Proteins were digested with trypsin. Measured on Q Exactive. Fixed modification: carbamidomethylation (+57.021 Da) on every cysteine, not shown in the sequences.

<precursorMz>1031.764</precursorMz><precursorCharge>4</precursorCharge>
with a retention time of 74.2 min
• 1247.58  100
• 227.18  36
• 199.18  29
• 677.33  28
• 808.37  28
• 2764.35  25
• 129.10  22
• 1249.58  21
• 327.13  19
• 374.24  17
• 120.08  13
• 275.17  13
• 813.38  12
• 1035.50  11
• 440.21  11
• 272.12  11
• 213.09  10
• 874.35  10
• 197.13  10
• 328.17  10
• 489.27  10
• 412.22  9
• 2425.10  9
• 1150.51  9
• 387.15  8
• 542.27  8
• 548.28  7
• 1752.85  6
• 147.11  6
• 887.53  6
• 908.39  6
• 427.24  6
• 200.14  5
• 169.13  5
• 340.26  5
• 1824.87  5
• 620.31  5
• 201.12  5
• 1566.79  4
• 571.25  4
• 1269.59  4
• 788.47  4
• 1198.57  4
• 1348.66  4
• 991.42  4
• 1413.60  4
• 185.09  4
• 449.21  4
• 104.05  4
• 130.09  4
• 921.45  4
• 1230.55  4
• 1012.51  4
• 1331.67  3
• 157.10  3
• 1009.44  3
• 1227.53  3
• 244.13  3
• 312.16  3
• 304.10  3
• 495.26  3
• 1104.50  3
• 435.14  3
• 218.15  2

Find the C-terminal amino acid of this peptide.
Lysine [K].

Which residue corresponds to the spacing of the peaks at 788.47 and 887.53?
They sit 99.06 apart, and that matches valine (V) (residue mass 99.07).

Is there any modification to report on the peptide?
Modifications to report: none.

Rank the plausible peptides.
IILPVDHVCAETFAADAKPVMVDGVDIPDNLMGMDVGAK (confidence 99%)

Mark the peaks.
y1 +K = 147.11, y2 +A = 218.15, y3 +G = 275.17, y4 +V = 374.24, y5 +D = 489.27, y6 +M = 620.31, y7 +G = 677.33, y8 +M = 808.37, y9 +L = 921.45, y10 +N = 1035.50, y11 +D = 1150.51, y12 +P = 1247.58, b2 +II = 227.18, b3 +L = 340.26, b7 = 788.47, b8 +V = 887.53, b14 = 1566.79, b16 +AD = 1752.85, b26 = 2764.35, y1-H2O = 129.10, y1-NH3 = 130.09, y2-H2O = 200.14, y2-NH3 = 201.12, y12-NH3 = 1230.55, a2 = 199.18, int GV = 157.10, int PV-CO = 169.13, int PD-CO = 185.09, int PV = 197.13, int PD = 213.09, int VDG = 272.12, int GMD = 304.10, int PVD = 312.16, int PDN = 327.13, int PVM = 328.17, int DGVD = 387.15, int DAKP = 412.22, int PVMV = 427.24, int MGMD = 435.14, int IPDN = 440.21, int PVDH = 449.21, int PVMVD = 542.27, int PVDHV = 548.28, int PDNLM = 571.25, imm M = 104.05, imm F = 120.08

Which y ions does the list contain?
y1, y2, y3, y4, y5, y6, y7, y8, y9, y10, y11 and y12.

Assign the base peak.
That's y12 at m/z 1247.58, in other words the last 12 residues (PDNLMGMDVGAK), charge 1+.

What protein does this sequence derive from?
Phosphoglycerate kinase (pgk, A0A0B7GTT2, Treponema phagedenis), residues 283 to 321.

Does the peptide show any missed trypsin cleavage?
No missed sites.